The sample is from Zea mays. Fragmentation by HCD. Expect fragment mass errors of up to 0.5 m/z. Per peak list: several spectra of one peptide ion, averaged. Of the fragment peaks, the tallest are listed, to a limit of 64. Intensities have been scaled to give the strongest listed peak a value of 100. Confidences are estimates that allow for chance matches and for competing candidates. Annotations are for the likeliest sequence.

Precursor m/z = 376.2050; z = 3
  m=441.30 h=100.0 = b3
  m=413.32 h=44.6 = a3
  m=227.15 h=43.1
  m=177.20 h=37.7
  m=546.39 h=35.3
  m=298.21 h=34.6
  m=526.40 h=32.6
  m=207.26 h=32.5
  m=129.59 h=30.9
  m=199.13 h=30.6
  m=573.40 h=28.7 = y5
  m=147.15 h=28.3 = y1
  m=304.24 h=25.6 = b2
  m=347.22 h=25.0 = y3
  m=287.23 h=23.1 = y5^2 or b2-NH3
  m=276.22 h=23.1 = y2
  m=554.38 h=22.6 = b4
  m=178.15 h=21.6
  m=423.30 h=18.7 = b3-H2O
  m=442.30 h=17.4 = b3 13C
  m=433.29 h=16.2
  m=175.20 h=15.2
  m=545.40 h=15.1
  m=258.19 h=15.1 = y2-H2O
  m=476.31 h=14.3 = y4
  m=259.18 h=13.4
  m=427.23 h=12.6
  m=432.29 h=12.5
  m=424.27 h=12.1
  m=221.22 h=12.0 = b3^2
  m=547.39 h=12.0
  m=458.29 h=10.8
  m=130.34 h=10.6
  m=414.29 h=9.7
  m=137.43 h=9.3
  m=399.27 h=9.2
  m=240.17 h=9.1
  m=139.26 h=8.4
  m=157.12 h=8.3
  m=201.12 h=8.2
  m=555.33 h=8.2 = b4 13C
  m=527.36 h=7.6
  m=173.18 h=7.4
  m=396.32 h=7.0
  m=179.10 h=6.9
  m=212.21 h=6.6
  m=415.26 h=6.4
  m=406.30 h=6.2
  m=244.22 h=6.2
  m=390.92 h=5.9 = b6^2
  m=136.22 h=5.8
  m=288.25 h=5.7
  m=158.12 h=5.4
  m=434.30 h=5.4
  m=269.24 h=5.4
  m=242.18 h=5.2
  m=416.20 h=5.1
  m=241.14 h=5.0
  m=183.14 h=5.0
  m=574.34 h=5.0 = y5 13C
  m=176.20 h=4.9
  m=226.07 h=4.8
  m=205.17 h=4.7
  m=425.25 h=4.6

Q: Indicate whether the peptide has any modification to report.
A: No, none.

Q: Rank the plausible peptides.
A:
  RFHLPEAEK, almost certain, 99%

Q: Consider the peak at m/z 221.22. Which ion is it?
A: It is b3^2 at m/z 221.22: the first 3 residues (RFH), charge 2+.

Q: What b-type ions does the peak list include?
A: b2, b3, b4 and b6.